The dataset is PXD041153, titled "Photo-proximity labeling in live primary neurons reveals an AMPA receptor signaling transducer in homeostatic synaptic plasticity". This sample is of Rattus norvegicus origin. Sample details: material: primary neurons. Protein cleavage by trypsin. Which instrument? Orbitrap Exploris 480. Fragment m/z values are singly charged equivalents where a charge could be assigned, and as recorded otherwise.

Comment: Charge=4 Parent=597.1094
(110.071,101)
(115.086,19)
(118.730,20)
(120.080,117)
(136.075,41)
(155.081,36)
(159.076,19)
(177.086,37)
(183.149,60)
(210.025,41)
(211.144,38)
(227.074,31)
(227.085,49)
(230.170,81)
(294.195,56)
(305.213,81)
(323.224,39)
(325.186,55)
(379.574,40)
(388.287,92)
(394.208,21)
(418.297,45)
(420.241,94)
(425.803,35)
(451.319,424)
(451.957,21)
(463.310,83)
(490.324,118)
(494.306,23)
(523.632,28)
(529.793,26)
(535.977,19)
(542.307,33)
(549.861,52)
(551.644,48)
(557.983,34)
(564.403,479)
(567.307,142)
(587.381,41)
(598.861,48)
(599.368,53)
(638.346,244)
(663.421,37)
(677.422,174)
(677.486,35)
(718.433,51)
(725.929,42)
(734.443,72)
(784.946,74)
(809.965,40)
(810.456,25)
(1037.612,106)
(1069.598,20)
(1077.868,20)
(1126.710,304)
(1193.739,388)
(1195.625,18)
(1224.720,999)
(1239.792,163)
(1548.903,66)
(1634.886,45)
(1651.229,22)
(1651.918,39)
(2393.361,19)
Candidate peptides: {"[TMTpro]-DFAPGK[TMTpro]PLNC[Carbamidomethyl]IIK[TMTpro]": 0.99}
Modifications: a TMTpro tag on the N-terminus, a TMTpro tag on K6, carbamidomethylation on C10 and a TMTpro tag on K13
Calculated monoisotopic mass: 2384.4072 Da
Error: +0.6 ppm
Cleavages seen: 8 of 12
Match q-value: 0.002
Protein: Aconitate hydratase, mitochondrial (Aco2, Q9ER34)
Position in protein: 731-743
Residues whose order the peaks leave open: P4-K6, P7-N9
Explained peaks: {"b6": 1224.720, "y2": 564.403, "y1": 451.319, "b3": 638.346, "b2": 567.307, "imm(F)": 120.080, "b1": 420.241, "tag ion": 305.213, "b9": 1548.903, "PL-CO internal": 183.149, "PLN internal": 325.186, "PGK[TMTpro] internal": 587.381, "PL internal": 211.144, "PG internal": 155.081, "y3": 677.486}